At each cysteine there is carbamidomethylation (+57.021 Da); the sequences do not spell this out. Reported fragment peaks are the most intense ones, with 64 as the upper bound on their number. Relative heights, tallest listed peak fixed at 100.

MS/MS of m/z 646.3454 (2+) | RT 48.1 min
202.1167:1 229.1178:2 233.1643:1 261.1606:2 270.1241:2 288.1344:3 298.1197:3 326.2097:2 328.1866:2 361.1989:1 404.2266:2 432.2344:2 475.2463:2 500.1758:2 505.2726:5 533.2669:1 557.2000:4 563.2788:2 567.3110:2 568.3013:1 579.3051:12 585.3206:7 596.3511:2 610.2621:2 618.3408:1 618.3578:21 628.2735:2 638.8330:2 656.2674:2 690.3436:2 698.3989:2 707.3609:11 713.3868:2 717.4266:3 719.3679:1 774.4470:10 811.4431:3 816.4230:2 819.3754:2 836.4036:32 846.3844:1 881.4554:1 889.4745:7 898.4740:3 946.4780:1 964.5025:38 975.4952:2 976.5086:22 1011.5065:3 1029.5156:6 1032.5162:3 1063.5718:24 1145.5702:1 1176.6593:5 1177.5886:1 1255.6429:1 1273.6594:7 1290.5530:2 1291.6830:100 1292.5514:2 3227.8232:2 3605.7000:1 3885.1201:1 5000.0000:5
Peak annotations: 229.1178: b2 | 328.1866: b3 | 361.1989: y2 | 432.2344: y3 | 567.3110: b5-H2O | 568.3013: b5-NH3 | 579.3051: y4 | 585.3206: b5 | 690.3436: y5-NH3 | 707.3609: y5 | 713.3868: b6 | 819.3754: y6-NH3 | 836.4036: y6 | 946.4780: y7-H2O | 964.5025: y7 | 1063.5718: y8 | 1176.6593: y9 | 1291.6830: precursor
Best candidate: DLVKEQFAWR (confidence 99%)
Modifications: none
Formula: C60H90N16O16
Monoisotopic mass: 1290.6721 Da
Error: +3.2 ppm
Explained intensity: 61%
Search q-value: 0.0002
Measured neutral mass: 1290.676 Da
Residues whose order the peaks leave open: W9-R10

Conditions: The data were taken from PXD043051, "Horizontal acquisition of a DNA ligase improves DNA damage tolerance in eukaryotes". The sample was taken from Adineta vaga. Experimental condition: material: whole animal soluble protein extract. The protease here was trypsin. Spectra from timsTOF Pro.